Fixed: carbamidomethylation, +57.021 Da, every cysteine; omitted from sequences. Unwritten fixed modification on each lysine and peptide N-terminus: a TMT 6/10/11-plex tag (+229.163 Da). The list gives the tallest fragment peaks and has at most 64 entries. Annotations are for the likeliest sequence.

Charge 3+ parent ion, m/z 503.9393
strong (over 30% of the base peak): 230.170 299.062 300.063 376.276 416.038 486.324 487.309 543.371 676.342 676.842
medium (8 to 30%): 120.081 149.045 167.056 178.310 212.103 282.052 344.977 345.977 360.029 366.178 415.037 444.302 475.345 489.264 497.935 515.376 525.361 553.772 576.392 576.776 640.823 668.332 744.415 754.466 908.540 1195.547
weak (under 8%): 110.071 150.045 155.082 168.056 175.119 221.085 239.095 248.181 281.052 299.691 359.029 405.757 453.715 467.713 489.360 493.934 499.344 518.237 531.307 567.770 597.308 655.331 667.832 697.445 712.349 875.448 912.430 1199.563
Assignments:
376.276 y1
475.345 y2
576.392 y3
597.308 y8^2
497.935 p-H2O^3
120.081 Imm-F
230.170 intact tag
Peptide call: STFSMETVK, carrying a sodium ion in place of a proton (+21.982 Da) at an undetermined site
Probability correct: 40%
Precursor neutral mass: 1508.796 Da

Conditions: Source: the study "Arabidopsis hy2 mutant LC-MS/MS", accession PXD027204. Sample origin: Arabidopsis thaliana. Sample conditions: strain: Col-4; material: seedlings; genotype: wild type; medium: half-strength Murashige and Skoog, 1% sucrose, agar; fraction: 5. Proteins were cut into peptides with trypsin. Spectra were acquired by HCD fragmentation; the instrument was Orbitrap Fusion Lumos.